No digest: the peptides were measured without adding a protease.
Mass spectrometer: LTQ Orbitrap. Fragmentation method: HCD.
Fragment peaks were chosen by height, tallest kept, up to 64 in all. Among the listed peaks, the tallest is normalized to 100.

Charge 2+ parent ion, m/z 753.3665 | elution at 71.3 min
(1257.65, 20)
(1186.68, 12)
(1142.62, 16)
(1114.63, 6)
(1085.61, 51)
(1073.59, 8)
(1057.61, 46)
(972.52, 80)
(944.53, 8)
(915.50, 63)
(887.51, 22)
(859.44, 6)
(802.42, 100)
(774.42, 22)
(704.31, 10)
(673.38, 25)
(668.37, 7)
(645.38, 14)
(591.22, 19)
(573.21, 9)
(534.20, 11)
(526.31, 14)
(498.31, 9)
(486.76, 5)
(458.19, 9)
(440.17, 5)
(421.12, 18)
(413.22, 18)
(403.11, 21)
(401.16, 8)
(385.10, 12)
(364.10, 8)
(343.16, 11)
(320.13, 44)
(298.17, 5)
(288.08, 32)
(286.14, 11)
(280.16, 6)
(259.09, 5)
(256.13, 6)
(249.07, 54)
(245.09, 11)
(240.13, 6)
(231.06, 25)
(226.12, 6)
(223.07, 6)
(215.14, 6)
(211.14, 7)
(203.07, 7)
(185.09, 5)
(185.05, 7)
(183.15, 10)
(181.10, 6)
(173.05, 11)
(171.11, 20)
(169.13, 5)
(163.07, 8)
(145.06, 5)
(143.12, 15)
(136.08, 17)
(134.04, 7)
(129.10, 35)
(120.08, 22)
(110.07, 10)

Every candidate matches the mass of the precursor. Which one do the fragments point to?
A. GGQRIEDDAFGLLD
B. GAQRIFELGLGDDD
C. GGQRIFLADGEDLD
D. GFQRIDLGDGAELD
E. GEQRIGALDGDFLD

Candidate B.

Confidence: high, 99%
Fragment assignments:
120.08,immonium F
134.04,y1
143.12,int LG-CO
145.06,int GD-CO
171.11,int LG
173.05,int GD
231.06,y2-H2O
249.07,y2
286.14,int LGD
288.08,int GDD
343.16,int GLGD
364.10,y3
401.16,int LGDD
403.11,y4-H2O
413.22,b4
421.12,y4
486.76,b9++
498.31,a5
526.31,b5
534.20,y5
573.21,y6-H2O
591.22,y6
645.38,a6
673.38,b6
704.31,y7
774.42,a7
802.42,b7
887.51,a8
915.50,b8
944.53,a9
972.52,b9
1057.61,a10
1085.61,b10
1114.63,a11
1142.62,b11
1257.65,b12